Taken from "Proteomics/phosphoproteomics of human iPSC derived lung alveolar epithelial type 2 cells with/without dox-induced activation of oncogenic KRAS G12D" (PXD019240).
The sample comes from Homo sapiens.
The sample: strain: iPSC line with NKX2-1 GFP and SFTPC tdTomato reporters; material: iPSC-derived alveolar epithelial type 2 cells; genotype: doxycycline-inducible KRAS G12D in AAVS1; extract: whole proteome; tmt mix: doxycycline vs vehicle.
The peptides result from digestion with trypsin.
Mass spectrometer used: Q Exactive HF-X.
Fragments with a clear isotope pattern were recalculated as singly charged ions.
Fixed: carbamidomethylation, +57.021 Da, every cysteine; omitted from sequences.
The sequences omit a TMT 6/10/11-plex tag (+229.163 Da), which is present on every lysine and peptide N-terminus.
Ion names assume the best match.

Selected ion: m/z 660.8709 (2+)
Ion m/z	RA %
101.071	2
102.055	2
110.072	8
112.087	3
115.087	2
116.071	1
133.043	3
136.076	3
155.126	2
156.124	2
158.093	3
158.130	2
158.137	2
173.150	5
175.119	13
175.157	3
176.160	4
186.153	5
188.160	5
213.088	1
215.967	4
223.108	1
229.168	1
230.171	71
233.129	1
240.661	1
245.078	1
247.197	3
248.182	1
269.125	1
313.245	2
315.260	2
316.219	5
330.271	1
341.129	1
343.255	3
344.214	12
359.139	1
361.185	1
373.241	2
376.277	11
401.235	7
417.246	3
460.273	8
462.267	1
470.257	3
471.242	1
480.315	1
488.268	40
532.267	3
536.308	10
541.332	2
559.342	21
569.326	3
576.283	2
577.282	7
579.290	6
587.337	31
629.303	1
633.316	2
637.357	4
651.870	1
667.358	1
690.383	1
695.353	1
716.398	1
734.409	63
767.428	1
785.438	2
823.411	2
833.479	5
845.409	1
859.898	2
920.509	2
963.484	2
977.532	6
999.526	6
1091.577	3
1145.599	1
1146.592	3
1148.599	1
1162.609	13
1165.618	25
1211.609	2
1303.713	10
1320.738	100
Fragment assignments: y1 = 376.277, y2 = 536.308, y3 = 637.357, y4 = 734.409, y5 = 833.479, y5^2 = 417.246, y6 = 920.509, y7 = 977.532, b1 = 344.214, b2 = 401.235, b3 = 488.268, b4 = 587.337, b6 = 785.438, y4-H2O = 716.398, b3-H2O = 470.257, b3-NH3 = 471.242, b4-H2O = 569.326, b5-NH3 = 667.358, b6-H2O = 767.428, a1 = 316.219, a2 = 373.241, a3 = 460.273, a4 = 559.342, precursor-H2O^2 = 651.870, precursor = 1320.738, PTC-H2O internal = 341.129, PTC internal = 359.139, C(cam) immonium = 133.043, intact tag = 230.171
ID: NGSVPTCK (prob. 99%)
Modified residues: only the fixed ones; Elemental formula: C50[13C]8H99N13[15N]2O17S; Error: -0.1 ppm; Cleavages seen: 7 of 7; Species: Homo sapiens; Measured neutral mass: 1319.727 Da; Order taken from the database: none